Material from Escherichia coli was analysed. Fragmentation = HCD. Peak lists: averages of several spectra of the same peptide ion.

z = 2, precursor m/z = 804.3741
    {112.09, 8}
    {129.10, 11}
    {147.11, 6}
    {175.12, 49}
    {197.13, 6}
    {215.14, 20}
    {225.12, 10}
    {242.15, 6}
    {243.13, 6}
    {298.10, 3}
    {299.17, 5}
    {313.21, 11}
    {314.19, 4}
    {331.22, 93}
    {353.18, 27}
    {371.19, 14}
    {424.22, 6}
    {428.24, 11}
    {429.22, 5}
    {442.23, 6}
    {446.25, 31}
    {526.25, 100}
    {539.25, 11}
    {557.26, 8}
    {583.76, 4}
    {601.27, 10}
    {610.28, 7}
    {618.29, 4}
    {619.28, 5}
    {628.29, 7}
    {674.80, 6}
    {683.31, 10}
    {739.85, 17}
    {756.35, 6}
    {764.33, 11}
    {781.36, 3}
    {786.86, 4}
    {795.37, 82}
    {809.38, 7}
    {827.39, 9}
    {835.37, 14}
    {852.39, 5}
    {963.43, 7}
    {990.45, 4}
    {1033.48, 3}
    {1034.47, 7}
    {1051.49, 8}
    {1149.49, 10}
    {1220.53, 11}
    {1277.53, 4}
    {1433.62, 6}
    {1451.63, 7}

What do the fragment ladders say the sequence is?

The precursor sits at m/z 804.3741 with charge 2+, so the neutral mass is 1606.734 Da.

From the C-terminus, the y series, with water plus one proton (19.018) as its origin:
y1 175.12: +156.10 = R
y2 331.22: +156.10 = R
y3 446.25: +115.03 = D
y5 618.29: +172.04 = a gap consistent with D + G
y6 781.36: +163.07 = Y
y7 852.39: +71.03 = A
y9 1051.49: +199.10 = a gap consistent with A + Q
From the end of the y ladder to the whole peptide (MH+): 556.25 = an unread stretch

b fragments, read from the N-terminus, starting with one proton (1.007):
b2 243.13: +242.12 = a gap consistent with E + L/I, or K + N
b3 371.19: +128.06 = Q
b4 442.23: +71.04 = A
b5 557.26: +115.03 = D
b6 628.29: +71.03 = A
b7 756.35: +128.06 = Q
b8 827.39: +71.04 = A
b9 990.45: +163.06 = Y
b? 1277.53: +287.08 = an unread stretch
b? 1433.62: +156.09 = R
The gap from the last b ion to the whole peptide (MH+, less water) is 156.11, which corresponds to R

These steps get as far as [242.12 Da]QADAQAY[172.04 Da]DRR, leaving the gaps open.

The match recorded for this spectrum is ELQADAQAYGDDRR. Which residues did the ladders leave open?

EL accounts for the 242.12 gap (calc. 242.127).
GD accounts for the 172.04 gap (calc. 172.048).
Calculated mass 1606.734 Da; observed 1606.734 Da.

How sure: near certain, 99%
Interpreted peaks:
* 175.12 = y1
* 331.22 = y2
* 446.25 = y3
* 618.29 = y5
* 781.36 = y6
* 852.39 = y7
* 1051.49 = y9
* 526.25 = y9^2+
* 583.76 = y10^2+
* 619.28 = y11^2+
* 683.31 = y12^2+
* 739.85 = y13^2+
* 243.13 = b2
* 371.19 = b3
* 442.23 = b4
* 557.26 = b5
* 628.29 = b6
* 756.35 = b7
* 827.39 = b8
* 990.45 = b9
* 1277.53 = b12
* 1433.62 = b13
* 313.21 = y2-18
* 314.19 = y2-17
* 428.24 = y3-18
* 429.22 = y3-17
* 601.27 = y5-17
* 764.33 = y6-17
* 835.37 = y7-17
* 963.43 = y8-17
* 1033.48 = y9-18
* 1034.47 = y9-17
* 1149.49 = y10-17
* 1220.53 = y11-17
* 674.80 = y12-17^2+
* 225.12 = b2-18
* 353.18 = b3-18
* 424.22 = b4-18
* 539.25 = b5-18
* 610.28 = b6-18
* 809.38 = b8-18
* 215.14 = a2
* 795.37 = precursor-18^2+
* 242.15 = internal-LQ
* 112.09 = Imm-R-17